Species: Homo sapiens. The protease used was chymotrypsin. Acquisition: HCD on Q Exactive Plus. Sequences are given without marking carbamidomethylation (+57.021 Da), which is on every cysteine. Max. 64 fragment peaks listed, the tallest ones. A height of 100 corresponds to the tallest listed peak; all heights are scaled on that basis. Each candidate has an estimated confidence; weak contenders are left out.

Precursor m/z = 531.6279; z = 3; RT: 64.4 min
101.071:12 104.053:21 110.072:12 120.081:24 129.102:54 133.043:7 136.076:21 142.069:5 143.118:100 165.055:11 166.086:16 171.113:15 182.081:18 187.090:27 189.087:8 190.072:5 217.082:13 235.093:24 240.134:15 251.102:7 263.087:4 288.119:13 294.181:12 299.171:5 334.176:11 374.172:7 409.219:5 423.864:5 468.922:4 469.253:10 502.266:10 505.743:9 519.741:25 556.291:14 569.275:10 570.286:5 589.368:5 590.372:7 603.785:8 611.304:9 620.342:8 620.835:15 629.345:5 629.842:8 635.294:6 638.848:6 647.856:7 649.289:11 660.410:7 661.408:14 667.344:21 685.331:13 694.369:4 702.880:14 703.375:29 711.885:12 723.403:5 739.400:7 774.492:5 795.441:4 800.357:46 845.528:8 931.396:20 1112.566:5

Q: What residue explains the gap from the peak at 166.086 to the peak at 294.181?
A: The peaks are 128.095 apart, matching lysine (K) with residue mass 128.095.

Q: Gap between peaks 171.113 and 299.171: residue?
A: The residue matching the gap of 128.058 is glutamine (Q), residue mass 128.059.

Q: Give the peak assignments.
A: 166.086 y_1, 294.181 y_2, 570.286 y_4, 667.344 y_5, 334.176 y_5++, 795.441 y_6, 647.856 y_10++, 711.885 y_11++, 171.113 b_2, 299.171 b_3, 638.848 y_10-H2O++, 702.880 y_11-H2O++, 703.375 y_11-NH3++, 143.118 a_2, 374.172 int PFE, 502.266 int KPFE, 101.071 imm(Q), 120.081 imm(F)

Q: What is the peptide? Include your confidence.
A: GIQEEKLKPFEKF
Match probability: 99%

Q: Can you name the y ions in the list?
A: y1, y2, y4, y5, y6, y10 and y11.

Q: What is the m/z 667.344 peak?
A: That peak, m/z 667.344, is y_5: the last 5 residues (PFEKF), charge 1+.

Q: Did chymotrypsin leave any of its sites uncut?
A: 2, namely after L7 and F10.

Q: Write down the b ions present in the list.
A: b2 and b3.